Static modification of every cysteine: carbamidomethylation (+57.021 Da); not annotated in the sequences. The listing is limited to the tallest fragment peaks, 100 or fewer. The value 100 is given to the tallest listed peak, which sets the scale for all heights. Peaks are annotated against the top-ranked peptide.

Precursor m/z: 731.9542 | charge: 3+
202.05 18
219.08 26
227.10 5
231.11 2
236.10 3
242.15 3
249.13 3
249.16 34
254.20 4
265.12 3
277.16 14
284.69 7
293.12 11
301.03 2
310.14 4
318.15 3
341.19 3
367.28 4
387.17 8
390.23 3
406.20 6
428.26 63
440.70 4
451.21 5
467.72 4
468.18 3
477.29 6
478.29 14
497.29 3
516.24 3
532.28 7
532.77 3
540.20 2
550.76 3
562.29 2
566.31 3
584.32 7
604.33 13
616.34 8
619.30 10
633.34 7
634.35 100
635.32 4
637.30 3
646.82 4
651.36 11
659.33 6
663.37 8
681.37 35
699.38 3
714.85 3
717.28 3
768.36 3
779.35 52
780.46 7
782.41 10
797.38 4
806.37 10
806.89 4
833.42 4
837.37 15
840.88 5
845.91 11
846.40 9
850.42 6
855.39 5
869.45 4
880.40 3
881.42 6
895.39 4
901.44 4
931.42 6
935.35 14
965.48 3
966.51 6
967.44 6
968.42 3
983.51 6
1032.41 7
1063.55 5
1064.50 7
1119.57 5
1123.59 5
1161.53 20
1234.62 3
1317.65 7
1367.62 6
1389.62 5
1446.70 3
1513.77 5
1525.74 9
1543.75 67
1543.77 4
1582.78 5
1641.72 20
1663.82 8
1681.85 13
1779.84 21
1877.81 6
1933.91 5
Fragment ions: 428.26 y4 | 779.35 y7 +PSS(+79.97) | 880.40 y8 +T | 440.70 y8^2+ | 1161.53 y11 +PPS | 219.08 b2 +AM(+15.99) | 318.15 b3 +V | 497.29 y5-98 | 584.32 y6-98 | 681.37 y7-98 | 341.19 y7-98^2+ | 782.41 y8-98 | 869.45 y9-98 | 966.51 y10-98 | 1063.55 y11-98 | 532.28 y11-98^2+ | 1367.62 y13-98 | 806.37 y15-98^2+ | 1877.81 y17-98 | 387.17 b4-98 | 768.36 b7-98 | 935.35 b8-98 | 468.18 b8-98^2+ | 1032.41 b9-98
Best candidate: AM(+15.99)VS(+79.97)PFHS(+79.97)PPSTPSS(+79.97)PGVR
Conf.: 90%
Other possibilities: AM(+15.99)VS(+79.97)PFHS(+79.97)PPSTPS(+79.97)SPGVR, probability 10%
The site of the modification is ambiguous.
Modifications: oxidation on M2, phosphorylation on S4, phosphorylation on S8 and phosphorylation on S15 | Formula: C85H135N24O36P3S | Error: +0.2 ppm | Source protein: CapZ-interacting protein (RCSD1, Q6JBY9) | Residues: 113-131 | Species: Homo sapiens | Measured neutral mass: 2192.841 Da | Order taken from the database: A1-M2, S4-S8, P9-S11, P13-S15, P16-R19

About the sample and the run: Species: Homo sapiens. The protease used was trypsin. Recorded on Q Exactive HF-X. Peaks come from MaxQuant's processed lists, in which most multiply charged fragments are given as 1+.